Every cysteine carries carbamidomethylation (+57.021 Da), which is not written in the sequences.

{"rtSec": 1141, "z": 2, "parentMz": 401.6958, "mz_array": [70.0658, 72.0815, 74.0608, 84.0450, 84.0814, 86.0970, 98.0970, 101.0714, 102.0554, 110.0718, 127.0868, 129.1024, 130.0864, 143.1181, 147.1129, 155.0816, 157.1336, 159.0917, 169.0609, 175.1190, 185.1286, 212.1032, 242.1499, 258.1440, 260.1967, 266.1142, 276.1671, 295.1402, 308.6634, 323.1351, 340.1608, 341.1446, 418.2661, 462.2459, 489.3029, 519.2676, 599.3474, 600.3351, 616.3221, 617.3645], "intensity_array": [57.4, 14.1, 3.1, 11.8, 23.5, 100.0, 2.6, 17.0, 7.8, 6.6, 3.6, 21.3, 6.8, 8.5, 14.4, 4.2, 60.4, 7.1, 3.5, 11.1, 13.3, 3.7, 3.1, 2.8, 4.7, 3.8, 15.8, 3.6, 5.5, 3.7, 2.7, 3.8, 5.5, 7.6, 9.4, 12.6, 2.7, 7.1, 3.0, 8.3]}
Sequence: EGPGWTR [secure]
PTMs: none
Formula: C35H51N11O11
Theoretical neutral mass: 801.3770 Da
Error: +0.1 ppm
Intensity explained: 32%
Bonds covered: 5 of 6
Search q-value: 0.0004
Source protein: MAM domain-containing protein 2 (MAMDC2, Q7Z304)
Residues: 356-362
Protein's organism: Homo sapiens
Observed mass: 801.377 Da
Interpreted peaks: 70.07 = imm(P), 74.06 = imm(T), 84.05 = imm(E-H2O), 102.06 = a1, 159.09 = imm(W), 169.06 = b2-H2O, 175.12 = y1, 212.10 = int GPG, 266.11 = b3-H2O, 276.17 = y2, 308.66 = y5^2+, 323.14 = b4-H2O, 341.14 = b4, 462.25 = y3, 519.27 = y4, 616.32 = y5

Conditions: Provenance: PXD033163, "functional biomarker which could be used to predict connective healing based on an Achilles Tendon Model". Species sampled: Homo sapiens. Recorded for this sample: material: Achilles tendon biopsy; clinical group: acute Achilles tendon rupture; method: C18 nanoLC, Q Exactive HF, data-dependent HCD. The proteins underwent trypsin digestion. The method of fragmentation was HCD.